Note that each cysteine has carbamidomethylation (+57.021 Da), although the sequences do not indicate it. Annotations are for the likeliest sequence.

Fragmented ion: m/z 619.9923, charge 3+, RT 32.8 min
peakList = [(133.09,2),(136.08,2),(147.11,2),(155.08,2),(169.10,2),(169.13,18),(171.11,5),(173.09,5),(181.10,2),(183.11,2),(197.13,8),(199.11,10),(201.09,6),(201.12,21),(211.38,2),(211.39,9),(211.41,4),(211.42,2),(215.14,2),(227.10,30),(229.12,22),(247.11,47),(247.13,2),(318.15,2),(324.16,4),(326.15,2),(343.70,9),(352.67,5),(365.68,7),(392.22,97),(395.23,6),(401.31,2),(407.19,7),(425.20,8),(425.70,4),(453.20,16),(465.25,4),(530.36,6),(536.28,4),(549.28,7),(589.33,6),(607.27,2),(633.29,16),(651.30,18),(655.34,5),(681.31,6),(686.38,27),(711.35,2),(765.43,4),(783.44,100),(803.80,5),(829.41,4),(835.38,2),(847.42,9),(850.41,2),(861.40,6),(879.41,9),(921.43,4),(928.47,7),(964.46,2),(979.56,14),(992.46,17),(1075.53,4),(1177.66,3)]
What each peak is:
147.11	y1
155.08	int(AT-18)
169.10	int(PA)
169.13	int(PV-28)
171.11	int(PT-28)
173.09	int(AT)
181.10	int(PT-18)
197.13	int(PV)
199.11	int(PT)
201.12	a2
227.10	int(EP)
229.12	b2
324.16	int(PEP)
343.70	y7^2+
392.22	y8^2+
395.23	int(PTPV)
425.20	int(PEPT)
453.20	int(EPEP)
465.25	int(PPAAQ)
536.28	int(PPAAQA)
589.33	y6
651.30	int(PEPEPT)
681.31	b6
686.38	y7
765.43	y8-18
783.44	y8
861.40	b8-18
879.41	b8
979.56	y10
1075.53	b10
1177.66	y12
Candidate peptides:
- VEPEPEPTPVPPAAQATK: fairly high, 90%
PTMs: none
Elemental formula: C83H132N20O28
Monoisotopic mass: 1856.9520 Da
Mass error: +1.7 ppm
Intensity explained: 70%
Cleavages seen: 7 of 17
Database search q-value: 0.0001
Residues whose order the peaks leave open: V1-E2, P3-E6, P7-T8, P9-V10, A13-T17

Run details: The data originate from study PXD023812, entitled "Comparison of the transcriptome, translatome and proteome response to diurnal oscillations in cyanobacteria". The sample under study is from Synechocystis sp. PCC 6803 substr. GT-I. Digest: trypsin. Spectra from Q Exactive HF, fragmentation method HCD.